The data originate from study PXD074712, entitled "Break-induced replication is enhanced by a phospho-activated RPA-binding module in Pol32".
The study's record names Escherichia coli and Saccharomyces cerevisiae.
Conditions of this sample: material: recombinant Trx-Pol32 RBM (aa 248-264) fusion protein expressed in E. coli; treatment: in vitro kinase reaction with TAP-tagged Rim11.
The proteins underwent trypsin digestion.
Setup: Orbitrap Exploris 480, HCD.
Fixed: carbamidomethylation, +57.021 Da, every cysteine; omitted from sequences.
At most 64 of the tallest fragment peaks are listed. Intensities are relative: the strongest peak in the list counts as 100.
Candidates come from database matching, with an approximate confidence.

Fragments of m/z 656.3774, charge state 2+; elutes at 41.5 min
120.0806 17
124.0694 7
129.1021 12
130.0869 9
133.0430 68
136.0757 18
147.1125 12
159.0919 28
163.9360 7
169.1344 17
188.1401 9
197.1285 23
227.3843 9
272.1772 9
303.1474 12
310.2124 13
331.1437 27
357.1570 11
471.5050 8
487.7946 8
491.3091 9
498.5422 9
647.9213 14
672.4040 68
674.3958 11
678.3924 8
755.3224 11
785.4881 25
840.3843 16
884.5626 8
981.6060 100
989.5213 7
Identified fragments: 133.0430 imm(C(cam)); 169.1344 int(PV-28); 197.1285 int(PV); 303.1474 a3; 310.2124 int(PVI); 331.1437 b3; 357.1570 int(CPV); 491.3091 y9^2; 672.4040 y6; 785.4881 y7; 884.5626 y8; 981.6060 y9
Candidate: LGCPVIPLVSTR (prob. 90%)
Modified residues: only the fixed ones
Precursor mass error: +1.7 ppm
Bonds covered: 4 of 11
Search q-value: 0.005
Species: Escherichia coli
Measured neutral mass: 1310.740 Da